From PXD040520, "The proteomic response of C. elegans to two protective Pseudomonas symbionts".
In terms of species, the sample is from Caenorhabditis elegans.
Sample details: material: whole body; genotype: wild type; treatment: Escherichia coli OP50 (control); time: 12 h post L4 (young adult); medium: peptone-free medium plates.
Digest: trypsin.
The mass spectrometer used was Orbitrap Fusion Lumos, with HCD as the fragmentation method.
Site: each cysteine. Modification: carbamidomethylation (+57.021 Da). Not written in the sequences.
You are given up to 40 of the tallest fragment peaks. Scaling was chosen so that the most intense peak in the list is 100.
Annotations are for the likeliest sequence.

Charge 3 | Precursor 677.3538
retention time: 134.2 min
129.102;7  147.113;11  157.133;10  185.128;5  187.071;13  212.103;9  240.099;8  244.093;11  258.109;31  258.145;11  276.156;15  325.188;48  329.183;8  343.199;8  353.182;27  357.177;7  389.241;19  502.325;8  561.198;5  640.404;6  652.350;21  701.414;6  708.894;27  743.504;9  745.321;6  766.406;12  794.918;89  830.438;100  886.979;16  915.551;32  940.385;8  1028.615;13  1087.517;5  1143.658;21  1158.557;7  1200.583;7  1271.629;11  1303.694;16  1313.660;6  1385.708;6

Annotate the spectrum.
147.113 (y1+); 276.156 (y2+); 389.241 (y3+); 502.325 (y4+); 743.504 (y6+); 915.551 (y8+); 1143.658 (y10+); 1303.694 (y11+); 652.350 (y11++); 708.894 (y12++); 766.406 (y13++); 794.918 (y14++); 830.438 (y15++); 886.979 (y16++); 187.071 (b2+); 258.109 (b3+); 129.102 (y1-H2O+); 258.145 (y2-H2O+); 240.099 (b3-H2O+); 353.182 (b4-H2O+); 157.133 (internal AI-CO); 185.128 (internal AI); 244.093 (internal AGD); 357.177 (internal IAGD)

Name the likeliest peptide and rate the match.
  EGAIAGDLCDLGDKLILEK	99%

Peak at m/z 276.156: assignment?
Assignment for m/z 276.156: y2+, i.e. the last 2 residues (EK), charge 1+.

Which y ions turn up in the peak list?
y1, y2, y3, y4, y6, y8, y10, y11, y12, y13, y14, y15 and y16.

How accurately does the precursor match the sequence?
The m/z should be 677.3540 in theory, so the error is -0.3 ppm.

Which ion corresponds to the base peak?
Peak at m/z 830.438, assigned y15++: the last 15 residues (AGDLCDLGDKLILEK), charge 2+.